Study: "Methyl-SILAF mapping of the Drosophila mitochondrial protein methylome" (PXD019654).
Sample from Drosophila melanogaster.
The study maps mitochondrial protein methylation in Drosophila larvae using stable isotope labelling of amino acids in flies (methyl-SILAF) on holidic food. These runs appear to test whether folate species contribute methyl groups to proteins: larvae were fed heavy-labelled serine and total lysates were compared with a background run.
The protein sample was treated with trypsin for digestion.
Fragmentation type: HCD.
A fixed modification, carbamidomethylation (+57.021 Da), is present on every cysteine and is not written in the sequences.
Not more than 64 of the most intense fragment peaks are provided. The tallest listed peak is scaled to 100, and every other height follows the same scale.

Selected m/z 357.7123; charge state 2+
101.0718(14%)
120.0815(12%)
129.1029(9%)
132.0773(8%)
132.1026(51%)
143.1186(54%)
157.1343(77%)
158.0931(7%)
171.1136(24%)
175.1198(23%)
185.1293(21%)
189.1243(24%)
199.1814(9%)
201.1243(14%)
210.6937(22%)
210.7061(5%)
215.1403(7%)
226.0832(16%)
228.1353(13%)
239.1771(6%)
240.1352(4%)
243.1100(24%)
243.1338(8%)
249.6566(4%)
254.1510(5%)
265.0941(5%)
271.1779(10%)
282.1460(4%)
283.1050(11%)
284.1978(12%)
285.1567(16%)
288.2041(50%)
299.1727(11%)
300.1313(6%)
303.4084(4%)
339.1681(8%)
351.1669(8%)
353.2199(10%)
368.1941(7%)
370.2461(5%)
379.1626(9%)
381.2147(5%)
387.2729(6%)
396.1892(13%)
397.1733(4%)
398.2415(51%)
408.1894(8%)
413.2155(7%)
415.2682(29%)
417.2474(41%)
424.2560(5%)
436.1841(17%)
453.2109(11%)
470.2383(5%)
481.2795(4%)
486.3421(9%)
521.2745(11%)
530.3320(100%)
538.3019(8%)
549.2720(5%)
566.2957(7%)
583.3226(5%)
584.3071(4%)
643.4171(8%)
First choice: IGINQGI
Confidence in the match: good
PTMs: none | Matched intensity: 29% | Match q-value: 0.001 | Protein: NADH dehydrogenase [ubiquinone] 1 alpha subcomplex subunit 10, mitochondrial (ND-42, P91929) | Location: 401-407 | Order taken from the database: I1-G2
Annotated peaks:
ion	m/z
y1	132.10
y2	189.12
b2	171.11
b3	284.20
b4	398.24
b6	583.32
y3-H2O	299.17
y4-H2O	413.22
y6-NH3	584.31
b4-NH3	381.21
b6-NH3	566.30
a2	143.12
a4	370.25
int. GIN	285.16
int. NQG	300.13
Q immonium	101.07